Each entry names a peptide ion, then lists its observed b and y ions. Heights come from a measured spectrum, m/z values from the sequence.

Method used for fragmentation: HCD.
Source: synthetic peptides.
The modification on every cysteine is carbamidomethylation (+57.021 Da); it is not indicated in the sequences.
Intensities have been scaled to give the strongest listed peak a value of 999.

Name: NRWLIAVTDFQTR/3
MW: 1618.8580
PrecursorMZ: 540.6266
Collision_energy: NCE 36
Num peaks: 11
175.119 654 y1
404.225 229 y3
457.231 196 b3
551.294 796 y4
570.315 787 b4
666.321 588 y5
683.399 649 b5
754.436 999 b6
767.368 893 y6
866.437 300 y7
937.474 217 y8

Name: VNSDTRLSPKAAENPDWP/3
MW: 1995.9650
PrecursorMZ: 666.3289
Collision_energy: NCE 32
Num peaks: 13
116.071 734 y1
214.119 127 b2
301.151 56 b3
302.150 89 y2
416.178 53 b4
673.326 63 b6
685.357 66 b13++
742.379 320 b14++
848.418 999 b16++
848.918 738 y15++
873.442 200 b8
892.434 47 y16++
941.458 165 b17++

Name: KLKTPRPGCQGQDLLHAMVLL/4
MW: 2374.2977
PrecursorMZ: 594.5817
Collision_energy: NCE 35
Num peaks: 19
132.102 710 y1
242.186 75 b2
245.186 160 y2
370.281 13 b3
489.589 24 b13+++
610.665 664 b16+++
634.344 999 b17+++
669.349 37 y18+++
669.366 37 y12++
676.367 21 b12++
678.024 246 b18+++
711.047 131 b19+++
712.047 25 y19+++
733.880 108 b13++
790.422 142 b14++
846.964 539 b15++
915.494 37 b16++
952.995 24 y17++
1016.533 28 b18++

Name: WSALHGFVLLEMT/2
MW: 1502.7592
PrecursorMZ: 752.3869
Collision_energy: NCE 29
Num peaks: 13
120.066 271 y1
251.106 684 y2
380.149 73 y3
506.274 182 b9++
562.816 110 b10++
595.299 145 b5
627.338 242 b11++
652.320 71 b6
799.389 207 b7
898.457 582 b8
1011.541 814 b9
1124.625 541 b10
1253.668 999 b11

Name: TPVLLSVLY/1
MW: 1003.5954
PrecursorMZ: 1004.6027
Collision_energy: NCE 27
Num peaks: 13
199.108 43 b2
295.165 61 y2
298.176 395 b3
394.234 10 y3
411.260 985 b4
481.266 10 y4
524.344 999 b5
594.350 35 y5
611.376 521 b6
707.434 35 y6
710.445 401 b7
823.529 272 b8
903.555 8 y8